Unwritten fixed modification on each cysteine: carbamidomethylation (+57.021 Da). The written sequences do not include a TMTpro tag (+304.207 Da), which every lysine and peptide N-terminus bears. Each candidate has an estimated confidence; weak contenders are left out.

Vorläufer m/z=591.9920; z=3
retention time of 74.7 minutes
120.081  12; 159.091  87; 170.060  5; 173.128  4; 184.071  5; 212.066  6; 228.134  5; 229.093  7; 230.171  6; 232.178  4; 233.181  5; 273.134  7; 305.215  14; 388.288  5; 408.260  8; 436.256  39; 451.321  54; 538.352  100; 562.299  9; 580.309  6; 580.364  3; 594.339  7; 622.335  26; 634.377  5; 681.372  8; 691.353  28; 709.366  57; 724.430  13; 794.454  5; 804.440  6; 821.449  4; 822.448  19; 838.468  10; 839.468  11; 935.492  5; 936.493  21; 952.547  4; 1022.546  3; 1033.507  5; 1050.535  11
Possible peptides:
#1 MWSLNNWSK (99%)
Mods: only the fixed ones
Molecular formula: C69[13C]14H126N16[15N]4O20S
Mass error: +0.7 ppm
Share of listed intensity explained: 87%
Backbone bonds with an ion: 8 of 8
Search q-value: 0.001
Species: Homo sapiens
Neutral mass: 1772.954 Da
Explained peaks:
m/z 159.091: Imm-W
m/z 228.134: int. LN
m/z 229.093: int. NN
m/z 305.215: intact tag
m/z 408.260: a1
m/z 436.256: b1
m/z 451.321: y1
m/z 538.352: y2
m/z 594.339: a2
m/z 622.335: b2
m/z 681.372: a3
m/z 691.353: b3-H2O
m/z 709.366: b3
m/z 724.430: y3
m/z 794.454: a4
m/z 804.440: b4-H2O
m/z 821.449: y4-NH3
m/z 822.448: b4
m/z 838.468: y4
m/z 839.468: y4+i
m/z 935.492: y5-NH3
m/z 936.493: b5
m/z 1022.546: a6
m/z 1033.507: b6-NH3
m/z 1050.535: b6

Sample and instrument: Organism(s): Homo sapiens. Conditions of this sample: material: cells. Enzymatic digestion was performed using trypsin. The data were collected using HCD fragmentation.